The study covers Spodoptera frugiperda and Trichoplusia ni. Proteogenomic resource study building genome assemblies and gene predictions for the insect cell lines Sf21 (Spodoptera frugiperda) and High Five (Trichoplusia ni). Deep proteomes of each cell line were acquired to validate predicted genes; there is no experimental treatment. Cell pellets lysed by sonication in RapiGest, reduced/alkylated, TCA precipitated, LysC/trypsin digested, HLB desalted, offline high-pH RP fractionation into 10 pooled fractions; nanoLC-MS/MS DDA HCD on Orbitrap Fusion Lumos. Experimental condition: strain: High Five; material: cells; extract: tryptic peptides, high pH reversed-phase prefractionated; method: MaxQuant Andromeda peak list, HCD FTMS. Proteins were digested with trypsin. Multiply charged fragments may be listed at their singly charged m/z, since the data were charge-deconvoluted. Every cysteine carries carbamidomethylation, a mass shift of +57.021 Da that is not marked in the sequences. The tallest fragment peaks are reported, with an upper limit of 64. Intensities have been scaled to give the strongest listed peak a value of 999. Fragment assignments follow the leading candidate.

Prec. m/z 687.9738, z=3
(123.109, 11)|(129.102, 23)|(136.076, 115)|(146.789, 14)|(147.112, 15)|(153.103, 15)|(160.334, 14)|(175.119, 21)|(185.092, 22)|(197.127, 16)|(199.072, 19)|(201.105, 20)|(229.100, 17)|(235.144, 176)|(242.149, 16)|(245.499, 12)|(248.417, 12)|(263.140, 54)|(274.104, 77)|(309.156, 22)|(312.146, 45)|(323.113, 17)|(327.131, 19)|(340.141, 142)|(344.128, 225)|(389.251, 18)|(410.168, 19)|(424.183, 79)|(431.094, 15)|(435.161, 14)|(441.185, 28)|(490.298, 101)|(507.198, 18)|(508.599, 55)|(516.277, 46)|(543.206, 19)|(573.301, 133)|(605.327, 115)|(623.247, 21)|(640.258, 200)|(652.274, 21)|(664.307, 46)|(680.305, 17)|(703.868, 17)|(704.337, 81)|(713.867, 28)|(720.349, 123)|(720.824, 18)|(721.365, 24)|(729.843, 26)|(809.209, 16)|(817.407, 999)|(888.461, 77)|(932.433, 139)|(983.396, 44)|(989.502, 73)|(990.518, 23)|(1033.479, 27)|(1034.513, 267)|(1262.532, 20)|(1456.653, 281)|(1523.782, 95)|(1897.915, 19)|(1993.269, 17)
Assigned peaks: 136.08 imm. Y, 175.12 y1, 201.11 internal-PM-CO, 229.10 internal-PM, 235.14 a2, 263.14 b2, 309.16 internal-PPN, 327.13 internal-PND, 344.13 internal-PMD, 389.25 y3, 424.18 internal-DPPN, 490.30 y4, 543.21 internal-PNDTD, 605.33 y5, 640.26 internal-PPNDTD, 652.27 internal-PMDPPN, 680.31 y12^2, 720.35 y6, 817.41 y7, 932.43 y8, 1033.48 y9, 1456.65 y13
Possible identities:
* VYPMDPPNDTDPDDTITR, probability 99%
Mods: none
Monoisotopic mass: 2060.8997 Da
Mass error: -0.1 ppm
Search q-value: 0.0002
From protein: Tropomodulin-1 isoform X1 (LOC113500422, A0A7E5W8N8)